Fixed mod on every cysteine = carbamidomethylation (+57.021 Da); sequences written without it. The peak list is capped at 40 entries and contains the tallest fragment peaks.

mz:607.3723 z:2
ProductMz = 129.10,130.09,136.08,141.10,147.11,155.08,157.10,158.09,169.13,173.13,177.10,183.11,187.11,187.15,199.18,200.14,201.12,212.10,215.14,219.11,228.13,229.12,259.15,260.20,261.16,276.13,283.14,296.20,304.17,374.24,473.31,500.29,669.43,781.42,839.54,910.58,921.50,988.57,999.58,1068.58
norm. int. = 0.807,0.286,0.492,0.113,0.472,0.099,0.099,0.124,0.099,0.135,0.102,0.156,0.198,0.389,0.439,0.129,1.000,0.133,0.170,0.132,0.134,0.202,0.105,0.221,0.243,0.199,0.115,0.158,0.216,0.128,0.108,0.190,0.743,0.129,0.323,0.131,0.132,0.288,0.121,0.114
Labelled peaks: 147.11 = y1 +K, 261.16 = y3 +GG, 374.24 = y4 +I, 473.31 = y5 +V, 669.43 = y7 +PV, 839.54 = y9 +GI, 910.58 = y10 +A, 157.10 = b2 +GV, 304.17 = b3 +F, 130.09 = y1-NH3, 187.11 = y2-NH3, 129.10 = a2, 228.13 = int. IGG, 276.13 = int. FAG, 296.20 = int. PVV
Putative peptide: GVFAGIPVVIGGK
Conf.: confident, 99%
Formula: C58H96N14O14
Theoretical neutral mass: 1212.7230 Da
Share of listed intensity explained: 44%
Backbone bonds with an ion: 8 of 12
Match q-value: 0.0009
Residues whose order the peaks leave open: G1-V2, G5-I6, P7-V8

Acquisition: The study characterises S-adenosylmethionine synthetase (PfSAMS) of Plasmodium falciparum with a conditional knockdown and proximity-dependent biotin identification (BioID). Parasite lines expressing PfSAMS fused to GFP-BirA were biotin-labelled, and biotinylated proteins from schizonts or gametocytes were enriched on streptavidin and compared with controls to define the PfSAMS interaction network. Digestion of the proteins employed trypsin. The spectra were recorded with HCD fragmentation.